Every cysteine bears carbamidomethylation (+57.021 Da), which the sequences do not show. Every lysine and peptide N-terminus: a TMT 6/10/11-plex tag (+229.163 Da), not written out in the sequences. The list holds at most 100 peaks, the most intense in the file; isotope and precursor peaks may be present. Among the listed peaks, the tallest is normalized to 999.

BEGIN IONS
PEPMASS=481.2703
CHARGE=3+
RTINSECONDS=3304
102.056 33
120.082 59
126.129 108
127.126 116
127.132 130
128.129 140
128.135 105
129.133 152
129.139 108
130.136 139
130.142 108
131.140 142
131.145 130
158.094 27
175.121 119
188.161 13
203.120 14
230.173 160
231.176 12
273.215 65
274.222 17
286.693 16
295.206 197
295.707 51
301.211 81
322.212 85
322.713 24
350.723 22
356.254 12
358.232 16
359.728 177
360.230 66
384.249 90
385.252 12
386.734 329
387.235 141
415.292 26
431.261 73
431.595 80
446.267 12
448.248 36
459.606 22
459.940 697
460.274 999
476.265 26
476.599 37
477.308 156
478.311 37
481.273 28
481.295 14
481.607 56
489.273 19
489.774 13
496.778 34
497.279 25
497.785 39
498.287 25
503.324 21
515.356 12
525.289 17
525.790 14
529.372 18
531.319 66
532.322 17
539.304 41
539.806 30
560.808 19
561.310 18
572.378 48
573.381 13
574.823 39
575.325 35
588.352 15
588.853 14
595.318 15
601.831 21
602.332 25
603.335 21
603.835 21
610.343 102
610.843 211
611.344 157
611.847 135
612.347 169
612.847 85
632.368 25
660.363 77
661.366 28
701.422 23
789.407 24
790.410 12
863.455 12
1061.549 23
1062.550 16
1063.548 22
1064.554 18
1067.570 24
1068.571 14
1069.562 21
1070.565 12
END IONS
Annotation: y1 175.121 | y3^2+ 295.206 | y4^2+ 359.728 | y6^2+ 497.785 | b1 301.211 | b2 448.248 | b3 595.318 | y1-NH3 158.094 | y2-NH3 515.356 | y3-NH3 572.378 | y3-NH3^2+ 286.693 | y4-NH3 701.422 | y4-H2O^2+ 350.723 | y6-NH3^2+ 489.273 | b2-CH4SO 384.249 | b3-CH4SO 531.319 | b4-CH4SO 660.363 | b5-CH4SO 789.407 | a1 273.215 | p-CH4SO^3+ 459.940 | p^3+ 481.273 | imm. E 102.056 | imm. F 120.082 | intact tag 230.173 | reporter ion 126.129 | reporter ion 127.126 | reporter ion 127.132 | reporter ion 128.129 | reporter ion 128.135 | reporter ion 129.133 | reporter ion 129.139 | reporter ion 130.136 | reporter ion 130.142 | reporter ion 131.140 | reporter ion 131.145 | intact tag isotope 231.176 | y3^2+ isotope 295.707 | y4^2+ isotope 360.230 | b2-CH4SO isotope 385.252 | p-CH4SO^3+ isotope 460.274 | y6-NH3^2+ isotope 489.774 | y6^2+ isotope 498.287 | b3-CH4SO isotope 532.322 | y3-NH3 isotope 573.381 | b4-CH4SO isotope 661.366 | b5-CH4SO isotope 790.410
Likeliest peptide: AM(+15.99)FEEGKR
Probability correct: 0.99
PTMs: oxidation on M2
Elemental formula: C57[13C]8H106N14[15N]2O18S
Calculated mass: 1440.7801 Da
Error: +6.2 ppm
Matched intensity: 64%
Cleavages seen: 6 of 7
Taxon: Desulfitobacterium hafniense
Neutral mass: 1440.789 Da

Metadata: Species sampled: Desulfitobacterium hafniense DCB-2. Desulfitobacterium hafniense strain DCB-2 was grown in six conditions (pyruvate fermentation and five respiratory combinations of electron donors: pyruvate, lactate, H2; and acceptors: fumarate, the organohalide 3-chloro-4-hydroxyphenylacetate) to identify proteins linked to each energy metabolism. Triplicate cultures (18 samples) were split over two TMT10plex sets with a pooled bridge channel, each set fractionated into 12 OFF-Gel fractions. Sample conditions: strain: DCB-2; material: cells; extract: OFF-Gel peptide fraction; fraction: 07. Enzyme: trypsin. Instrument used: Orbitrap Fusion Lumos. Fragmentation used: HCD.